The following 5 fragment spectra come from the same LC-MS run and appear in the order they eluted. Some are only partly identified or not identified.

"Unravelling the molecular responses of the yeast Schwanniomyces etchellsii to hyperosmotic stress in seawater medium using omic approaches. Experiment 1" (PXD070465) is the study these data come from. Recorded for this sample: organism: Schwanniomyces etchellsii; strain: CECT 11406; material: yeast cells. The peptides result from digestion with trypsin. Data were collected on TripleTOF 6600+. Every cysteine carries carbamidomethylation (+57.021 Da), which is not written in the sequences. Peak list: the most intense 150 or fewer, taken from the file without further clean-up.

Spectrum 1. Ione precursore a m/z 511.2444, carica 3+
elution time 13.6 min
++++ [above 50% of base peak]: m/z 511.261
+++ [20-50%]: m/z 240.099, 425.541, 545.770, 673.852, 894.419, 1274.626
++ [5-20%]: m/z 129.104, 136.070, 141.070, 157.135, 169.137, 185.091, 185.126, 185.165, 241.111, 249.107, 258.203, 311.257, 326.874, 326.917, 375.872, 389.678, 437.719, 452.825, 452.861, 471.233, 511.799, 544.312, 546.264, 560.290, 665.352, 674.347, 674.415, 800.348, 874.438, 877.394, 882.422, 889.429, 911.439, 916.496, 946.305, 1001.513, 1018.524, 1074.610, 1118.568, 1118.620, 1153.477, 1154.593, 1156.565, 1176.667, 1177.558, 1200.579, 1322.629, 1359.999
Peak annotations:
y4+: 546.264
y7+: 894.419
y9++: 545.770
y10+: 1177.558
y11+: 1274.626
y11+++: 425.541
y7-NH3+: 877.394
b2-H2O+: 240.099
Suggested sequence: EQPSPVANYDFHK (0.80)
Precursor neutral mass: 1530.711 Da

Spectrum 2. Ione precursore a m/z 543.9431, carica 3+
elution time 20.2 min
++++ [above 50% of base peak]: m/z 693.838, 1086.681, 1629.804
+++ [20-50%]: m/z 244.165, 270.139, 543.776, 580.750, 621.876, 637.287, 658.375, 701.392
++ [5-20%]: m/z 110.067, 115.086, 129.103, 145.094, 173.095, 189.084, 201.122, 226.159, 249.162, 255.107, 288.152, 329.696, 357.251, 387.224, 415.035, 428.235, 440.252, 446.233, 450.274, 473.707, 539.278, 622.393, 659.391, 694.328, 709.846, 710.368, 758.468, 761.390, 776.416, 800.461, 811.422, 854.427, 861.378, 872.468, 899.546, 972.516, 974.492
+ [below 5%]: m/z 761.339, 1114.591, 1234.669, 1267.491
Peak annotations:
y2+: 244.165
y3+: 357.251
b7++: 473.707
b9++: 580.750
b10++: 637.287
b11++: 693.838
y1-H2O+: 129.103
Suggested sequence: GRDRDWCVDLIPK (0.80)
Precursor neutral mass: 1628.807 Da

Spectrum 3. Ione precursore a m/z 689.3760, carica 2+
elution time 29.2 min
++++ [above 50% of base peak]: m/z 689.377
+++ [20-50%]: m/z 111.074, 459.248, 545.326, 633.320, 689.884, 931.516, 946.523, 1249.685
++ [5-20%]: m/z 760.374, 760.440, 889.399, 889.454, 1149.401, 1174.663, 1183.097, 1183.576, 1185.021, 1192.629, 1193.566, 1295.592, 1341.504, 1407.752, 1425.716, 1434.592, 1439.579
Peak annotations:
y5+: 545.326
y8+: 931.516
y10+: 1192.629
b5+: 633.320
b8+: 946.523
precursor++: 689.377
precursor++ 13C: 689.884
Suggested sequence: GKNFWSLIVEGK (0.45)
Precursor neutral mass: 1376.737 Da

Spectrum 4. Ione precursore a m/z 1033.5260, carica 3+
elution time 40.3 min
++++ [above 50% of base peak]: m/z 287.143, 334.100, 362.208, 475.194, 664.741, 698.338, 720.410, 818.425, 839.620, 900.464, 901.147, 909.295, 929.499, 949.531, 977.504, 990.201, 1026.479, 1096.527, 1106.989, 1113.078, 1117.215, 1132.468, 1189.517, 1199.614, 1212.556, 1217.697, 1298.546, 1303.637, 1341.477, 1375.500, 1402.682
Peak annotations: none
Suggested sequence: unknown
Precursor neutral mass: 3097.556 Da

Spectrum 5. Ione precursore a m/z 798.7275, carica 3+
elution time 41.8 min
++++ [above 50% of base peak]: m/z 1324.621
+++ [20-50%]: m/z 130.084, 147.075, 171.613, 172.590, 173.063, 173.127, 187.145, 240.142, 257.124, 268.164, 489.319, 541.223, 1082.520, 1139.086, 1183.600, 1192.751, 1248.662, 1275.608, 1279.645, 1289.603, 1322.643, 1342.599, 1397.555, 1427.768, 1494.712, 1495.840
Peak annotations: none
Suggested sequence: unidentified
Precursor neutral mass: 2393.161 Da